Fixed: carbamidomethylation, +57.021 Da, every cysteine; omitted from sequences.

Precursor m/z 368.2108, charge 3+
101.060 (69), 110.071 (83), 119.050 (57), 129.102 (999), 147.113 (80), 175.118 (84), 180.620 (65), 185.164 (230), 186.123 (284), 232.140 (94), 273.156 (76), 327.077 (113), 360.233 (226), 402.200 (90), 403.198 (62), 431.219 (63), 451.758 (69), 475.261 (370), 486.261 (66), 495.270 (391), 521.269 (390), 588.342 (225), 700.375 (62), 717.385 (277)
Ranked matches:
1) LSGKEIN(+0.98)GRK (high)
Theoretical neutral mass: 1101.6142 Da | Error: -3.3 ppm | Matched intensity: 69% | Cleavages seen: 7 of 9 | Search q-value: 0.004 | From protein: Serine/arginine-rich splicing factor 5 (SRSF5, Q13243) | Residues: 164-173 | Precursor neutral mass: 1101.611 Da | Residues whose order the peaks leave open: G3-K4, G8-R9
Annotation:
147.113 → y1
360.233 → y3
180.620 → y3(2+)
475.261 → y4
588.342 → y5
717.385 → y6
451.758 → y8(2+)
495.270 → y9(2+)
129.102 → y1-H2O
486.261 → y9-H2O(2+)
186.123 → internal GK
273.156 → internal SGK

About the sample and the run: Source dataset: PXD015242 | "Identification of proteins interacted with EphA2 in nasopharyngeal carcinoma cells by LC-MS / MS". Sample origin: Homo sapiens. Experimental condition: strain: 5-8F nasopharyngeal carcinoma cell line; material: cell lysate; health: nasopharyngeal carcinoma; extract: anti-EphA2 co-immunoprecipitate, SDS-PAGE in-gel tryptic digest. Cleaved with trypsin. Spectra were recorded on Q Exactive using HCD fragmentation.